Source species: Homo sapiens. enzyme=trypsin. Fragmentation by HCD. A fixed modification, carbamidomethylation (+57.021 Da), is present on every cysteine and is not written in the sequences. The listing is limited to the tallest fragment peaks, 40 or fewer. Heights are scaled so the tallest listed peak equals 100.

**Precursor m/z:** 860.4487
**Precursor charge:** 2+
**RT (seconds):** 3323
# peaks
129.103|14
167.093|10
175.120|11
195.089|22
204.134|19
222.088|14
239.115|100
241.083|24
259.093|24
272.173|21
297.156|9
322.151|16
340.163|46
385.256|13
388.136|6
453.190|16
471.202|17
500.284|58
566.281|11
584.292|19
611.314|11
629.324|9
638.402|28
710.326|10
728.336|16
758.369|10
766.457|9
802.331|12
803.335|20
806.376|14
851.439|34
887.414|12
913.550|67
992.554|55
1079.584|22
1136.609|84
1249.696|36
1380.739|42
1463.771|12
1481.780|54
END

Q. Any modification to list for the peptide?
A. None to report.

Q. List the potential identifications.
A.
* THTMLGSPEQPGVIPR [near certain]

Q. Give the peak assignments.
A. [(175.120, "y1"), (239.115, "b2"), (272.173, "y2"), (322.151, "b3-H2O"), (340.163, "b3"), (385.256, "y3"), (453.190, "b4-H2O"), (471.202, "b4"), (566.281, "b5-H2O"), (584.292, "b5"), (638.402, "y6"), (710.326, "b7-H2O"), (728.336, "b7"), (766.457, "y7"), (851.439, "p-H2O++"), (992.554, "y9"), (1079.584, "y10"), (1136.609, "y11"), (1249.696, "y12"), (1380.739, "y13"), (1463.771, "y14-H2O"), (1481.780, "y14")]

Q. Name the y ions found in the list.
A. y1, y2, y3, y6, y7, y9, y10, y11, y12, y13 and y14.

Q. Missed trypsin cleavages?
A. It has none.

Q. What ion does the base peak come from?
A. At m/z 239.115 the ion is b2, which denotes the first 2 residues (TH), charge 1+.